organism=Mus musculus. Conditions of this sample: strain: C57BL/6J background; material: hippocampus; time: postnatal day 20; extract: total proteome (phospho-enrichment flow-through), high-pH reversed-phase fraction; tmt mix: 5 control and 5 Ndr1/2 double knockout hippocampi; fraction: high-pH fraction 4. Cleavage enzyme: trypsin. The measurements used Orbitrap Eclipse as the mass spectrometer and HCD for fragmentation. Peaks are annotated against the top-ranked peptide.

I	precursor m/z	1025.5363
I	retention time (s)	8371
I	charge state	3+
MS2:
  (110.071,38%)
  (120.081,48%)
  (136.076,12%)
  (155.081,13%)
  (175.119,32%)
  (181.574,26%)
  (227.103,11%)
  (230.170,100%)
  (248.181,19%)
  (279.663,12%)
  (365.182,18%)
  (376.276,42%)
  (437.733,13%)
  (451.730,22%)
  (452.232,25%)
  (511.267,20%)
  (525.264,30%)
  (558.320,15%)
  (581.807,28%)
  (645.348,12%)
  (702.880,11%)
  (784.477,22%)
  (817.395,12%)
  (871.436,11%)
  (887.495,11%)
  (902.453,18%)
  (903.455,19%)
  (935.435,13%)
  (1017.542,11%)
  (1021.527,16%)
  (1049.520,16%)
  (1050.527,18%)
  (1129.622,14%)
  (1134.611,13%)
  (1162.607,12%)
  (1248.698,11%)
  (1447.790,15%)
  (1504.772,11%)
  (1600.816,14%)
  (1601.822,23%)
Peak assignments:
175.119 → y1
887.495 → y8
1129.622 → y10
1600.816 → y15
558.320 → b3
279.663 → b3++
902.453 → b6
451.730 → b6++
1049.520 → b7
525.264 → b7++
1162.607 → b8
581.807 → b8++
1021.527 → b17-NH3++
1134.611 → a8
120.081 → immonium F
230.170 → cleaved tag
452.232 → b6++ 13C
903.455 → b6 13C
1050.527 → b7 13C
1601.822 → y15 13C
Matches:
* (tmt)-RGDESQFLLQAPGSTELEELTAQVAR (prob. 90%)
Calculated monoisotopic mass: 3073.5883 Da
Precursor mass error: -0.4 ppm
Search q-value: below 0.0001
Protein: Cilia- and flagella-associated protein 298 (Cfap298, Q8BL95)
Position in protein: 8-33
Species: Mus musculus
Precursor neutral mass: 3073.587 Da